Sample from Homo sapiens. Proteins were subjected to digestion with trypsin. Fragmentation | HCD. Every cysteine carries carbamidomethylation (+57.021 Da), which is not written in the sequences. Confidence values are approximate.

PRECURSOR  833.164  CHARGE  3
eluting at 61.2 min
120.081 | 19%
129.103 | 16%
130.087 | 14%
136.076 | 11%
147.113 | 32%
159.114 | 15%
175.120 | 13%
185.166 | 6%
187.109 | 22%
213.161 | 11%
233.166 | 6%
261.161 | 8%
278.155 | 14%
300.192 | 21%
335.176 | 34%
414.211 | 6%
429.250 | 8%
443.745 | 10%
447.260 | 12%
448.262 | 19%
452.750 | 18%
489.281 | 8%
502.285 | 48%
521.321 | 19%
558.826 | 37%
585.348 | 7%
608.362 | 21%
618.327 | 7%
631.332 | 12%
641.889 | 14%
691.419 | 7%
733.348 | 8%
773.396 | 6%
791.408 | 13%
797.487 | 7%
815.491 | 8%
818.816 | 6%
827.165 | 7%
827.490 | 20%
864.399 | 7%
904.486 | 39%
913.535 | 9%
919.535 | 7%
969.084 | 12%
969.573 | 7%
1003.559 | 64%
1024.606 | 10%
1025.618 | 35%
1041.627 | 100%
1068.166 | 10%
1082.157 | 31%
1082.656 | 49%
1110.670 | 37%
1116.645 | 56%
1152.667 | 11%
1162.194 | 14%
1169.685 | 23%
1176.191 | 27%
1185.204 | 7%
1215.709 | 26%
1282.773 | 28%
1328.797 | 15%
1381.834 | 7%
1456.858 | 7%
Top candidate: [+42.0106]-GASRLYTLVLVLQPQRVLLGMK (almost certain, 99%)
Elemental formula: C114H197N31O29S
Monoisotopic mass: 2496.4614 Da
Explained intensity: 80%
From protein: Oxidized purine nucleoside triphosphate hydrolase (NUDT1, P36639)
Protein positions: 2-23
Neutral mass: 2496.470 Da
Residues whose order the peaks leave open: G1-R4, L5-T7, P14-R16, V17-L18
Annotated peaks: 129.10 = y(1)-H2O+; 130.09 = y(1)-NH3+; 136.08 = imm(Y); 147.11 = y(1)+; 185.17 = int(LV-CO); 213.16 = int(LV); 278.16 = y(2)+; 335.18 = y(3)+; 414.21 = b(4)+; 443.75 = b(8)-H2O++; 448.26 = y(4)+; 452.75 = b(8)++; 502.29 = b(9)++; 521.32 = y(9)++; 558.83 = b(10)++; 585.35 = y(10)++; 608.36 = b(11)++; 641.89 = y(11)++; 691.42 = y(12)++; 773.40 = b(7)-H2O+; 791.41 = b(7)+; 827.17 = prec-H2O+++; 827.49 = prec-NH3+++; 904.49 = b(8)+; 919.54 = b(16)++; 1003.56 = b(9)+; 1024.61 = y(9)-NH3+; 1025.62 = b(18)++; 1041.63 = y(9)+; 1082.16 = b(19)++; 1082.66 = b(19)++ isotope; 1110.67 = b(20)++; 1116.65 = b(10)+; 1152.67 = y(10)-NH3+; 1169.69 = y(10)+; 1176.19 = b(21)++; 1215.71 = b(11)+; 1282.77 = y(11)+; 1328.80 = b(12)+; 1381.83 = y(12)+; 1456.86 = b(13)+